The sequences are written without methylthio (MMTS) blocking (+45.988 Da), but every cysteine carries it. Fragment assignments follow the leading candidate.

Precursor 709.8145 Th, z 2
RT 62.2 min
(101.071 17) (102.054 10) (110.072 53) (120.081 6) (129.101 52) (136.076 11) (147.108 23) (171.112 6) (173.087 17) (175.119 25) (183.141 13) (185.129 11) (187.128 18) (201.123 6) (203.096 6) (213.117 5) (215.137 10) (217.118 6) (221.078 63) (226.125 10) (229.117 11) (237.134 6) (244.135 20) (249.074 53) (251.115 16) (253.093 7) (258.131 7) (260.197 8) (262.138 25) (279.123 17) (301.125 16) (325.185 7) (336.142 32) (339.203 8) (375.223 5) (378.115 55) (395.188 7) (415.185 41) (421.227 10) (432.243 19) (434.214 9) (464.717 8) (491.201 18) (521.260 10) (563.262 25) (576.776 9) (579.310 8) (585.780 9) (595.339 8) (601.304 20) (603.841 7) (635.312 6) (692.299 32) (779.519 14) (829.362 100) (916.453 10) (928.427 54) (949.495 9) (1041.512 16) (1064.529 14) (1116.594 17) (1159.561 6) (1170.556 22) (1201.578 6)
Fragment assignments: 175.119 y1, 434.214 y3, 563.262 y4, 692.299 y5, 829.362 y6, 415.185 y6 2+, 928.427 y7, 464.717 y7 2+, 1041.512 y8, 521.260 y8 2+, 1170.556 y9, 585.780 y9 2+, 635.312 y10 2+, 249.074 b2, 378.115 b3, 491.201 b4, 576.776 y9-H2O 2+, 221.078 a2, 201.123 internal VE-CO, 229.117 internal VE, 237.134 internal VH, 101.071 Q immonium, 102.054 E immonium, 110.072 H immonium
First choice: CVELVHEEMQR
ID confidence: almost certain
Other contenders: nothing close
Mods: only the fixed ones; Elemental formula: C57H95N17O19S3; Calculated mass: 1417.6152 Da; Intensity explained: 56%; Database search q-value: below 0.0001

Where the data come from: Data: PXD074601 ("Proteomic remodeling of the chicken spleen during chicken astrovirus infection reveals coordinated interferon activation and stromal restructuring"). Derived from Gallus gallus. Experimental condition: strain: specific-pathogen-free White Leghorn; material: spleen; time: 4 days post-infection. The proteins had been digested by trypsin. Measurements were performed with Q Exactive as the instrument.